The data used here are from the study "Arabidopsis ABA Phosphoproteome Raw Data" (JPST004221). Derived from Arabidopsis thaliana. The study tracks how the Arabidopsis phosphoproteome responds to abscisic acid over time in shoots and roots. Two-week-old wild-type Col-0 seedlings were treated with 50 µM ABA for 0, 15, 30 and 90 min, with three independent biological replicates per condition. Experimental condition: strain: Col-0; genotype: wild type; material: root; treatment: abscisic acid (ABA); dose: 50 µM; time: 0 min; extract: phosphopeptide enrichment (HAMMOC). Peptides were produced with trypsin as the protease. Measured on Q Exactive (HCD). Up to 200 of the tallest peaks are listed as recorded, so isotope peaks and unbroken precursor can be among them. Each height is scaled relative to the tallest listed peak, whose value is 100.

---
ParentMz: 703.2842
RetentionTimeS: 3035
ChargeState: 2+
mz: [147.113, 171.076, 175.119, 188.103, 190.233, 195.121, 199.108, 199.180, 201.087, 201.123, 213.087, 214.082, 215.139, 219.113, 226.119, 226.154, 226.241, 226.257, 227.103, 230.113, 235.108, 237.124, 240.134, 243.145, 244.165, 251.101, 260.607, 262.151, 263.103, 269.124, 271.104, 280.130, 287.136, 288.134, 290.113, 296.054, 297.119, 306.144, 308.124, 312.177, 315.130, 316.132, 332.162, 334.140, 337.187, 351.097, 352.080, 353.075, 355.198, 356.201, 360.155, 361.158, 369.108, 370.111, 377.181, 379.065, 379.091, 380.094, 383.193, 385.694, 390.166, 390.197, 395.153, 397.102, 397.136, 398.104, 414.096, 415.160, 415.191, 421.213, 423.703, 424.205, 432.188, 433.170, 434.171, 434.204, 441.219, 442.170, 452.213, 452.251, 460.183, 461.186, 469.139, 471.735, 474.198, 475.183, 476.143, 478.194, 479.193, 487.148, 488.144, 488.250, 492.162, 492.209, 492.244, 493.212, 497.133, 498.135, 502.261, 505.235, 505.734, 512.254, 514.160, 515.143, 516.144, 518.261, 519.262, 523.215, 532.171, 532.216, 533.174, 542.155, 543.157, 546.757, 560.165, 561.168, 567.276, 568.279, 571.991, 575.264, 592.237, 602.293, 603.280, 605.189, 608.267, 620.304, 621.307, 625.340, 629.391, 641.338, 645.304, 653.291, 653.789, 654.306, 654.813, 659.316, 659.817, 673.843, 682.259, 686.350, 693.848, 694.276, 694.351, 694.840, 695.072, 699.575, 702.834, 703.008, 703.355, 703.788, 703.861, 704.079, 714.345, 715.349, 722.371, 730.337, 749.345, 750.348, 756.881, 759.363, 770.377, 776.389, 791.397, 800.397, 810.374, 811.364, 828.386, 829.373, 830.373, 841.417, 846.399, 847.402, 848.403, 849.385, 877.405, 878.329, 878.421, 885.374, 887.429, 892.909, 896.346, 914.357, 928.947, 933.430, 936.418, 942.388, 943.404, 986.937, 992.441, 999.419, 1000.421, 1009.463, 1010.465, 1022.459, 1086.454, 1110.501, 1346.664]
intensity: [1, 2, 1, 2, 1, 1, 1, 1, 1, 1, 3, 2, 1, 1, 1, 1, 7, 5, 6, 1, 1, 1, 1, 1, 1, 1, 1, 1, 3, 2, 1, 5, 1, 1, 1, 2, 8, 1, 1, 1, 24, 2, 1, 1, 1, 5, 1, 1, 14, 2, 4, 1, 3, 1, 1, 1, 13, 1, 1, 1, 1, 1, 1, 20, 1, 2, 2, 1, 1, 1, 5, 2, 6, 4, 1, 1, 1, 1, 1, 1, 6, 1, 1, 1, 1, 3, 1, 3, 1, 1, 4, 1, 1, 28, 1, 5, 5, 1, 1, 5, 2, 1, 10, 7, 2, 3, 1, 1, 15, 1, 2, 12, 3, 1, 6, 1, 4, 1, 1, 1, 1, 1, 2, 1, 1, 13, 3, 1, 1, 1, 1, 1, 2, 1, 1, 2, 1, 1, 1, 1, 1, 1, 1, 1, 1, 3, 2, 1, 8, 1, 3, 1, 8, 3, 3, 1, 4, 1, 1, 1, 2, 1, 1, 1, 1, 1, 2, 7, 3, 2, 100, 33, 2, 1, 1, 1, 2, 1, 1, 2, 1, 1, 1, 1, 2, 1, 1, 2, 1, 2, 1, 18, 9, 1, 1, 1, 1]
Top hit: SGC[+47.9847]TYPEKPDFN
Probability correct: 90%
Modified residues: trioxidation on C3
Chemical formula: C59H84N14O24S
Theoretical neutral mass: 1404.5504 Da
Cleavages seen: 8 of 11
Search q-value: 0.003
Neutral mass: 1404.554 Da
Marked peaks: y(2) +FN (280.130), y(3) +D (395.153), y(4) +P (492.209), y(5) +K (620.304), y(6) +E (749.345), y(7) +P (846.399), y(7)++ (423.703), y(8) +Y (1009.463), y(8)++ (505.235), y(9) +T (1110.501), b(3) +SGC[+47.9847] (296.054), b(4) +T (397.102), b(5) +Y (560.165), b(8) +PEK (914.357), y(2)-NH3 (263.103), y(4)-H2O (474.198), y(4)-NH3 (475.183), y(5)-H2O (602.293), y(5)-NH3 (603.280), y(7)-H2O (828.386), y(7)-NH3 (829.373), y(7)-NH3++ (415.191), y(8)-NH3 (992.441), y(9)-H2O++ (546.757), b(4)-H2O (379.091), b(5)-H2O (542.155), b(8)-H2O (896.346), a(4) (369.108), a(5) (532.171), precursor-H2O++ (694.276), PE-CO internal (199.108), PD internal (213.087), KP internal (226.154), PE internal (227.103), PEK-H2O internal (337.187), PEK internal (355.198), PDF internal (360.155), YPE internal (390.166), PEKP internal (452.251), KPDF internal (488.250), YPEK internal (518.261), PEKPD internal (567.276), PEKPDF internal (714.345), PEK internal 13C (356.201), PDF internal 13C (361.158), a(4) 13C (370.111), b(4)-H2O 13C (380.094), b(4) 13C (398.104), y(7)++ 13C (424.205), y(4) 13C (493.212), y(8)++ 13C (505.734), YPEK internal 13C (519.262), a(5) 13C (533.174), b(5)-H2O 13C (543.157), b(5) 13C (561.168), PEKPD internal 13C (568.279), y(5) 13C (621.307), PEKPDF internal 13C (715.349), y(6) 13C (750.348), y(7)-NH3 13C (830.373), y(7) 13C (847.402), y(7) 13C2 (848.403), y(8) 13C (1010.465)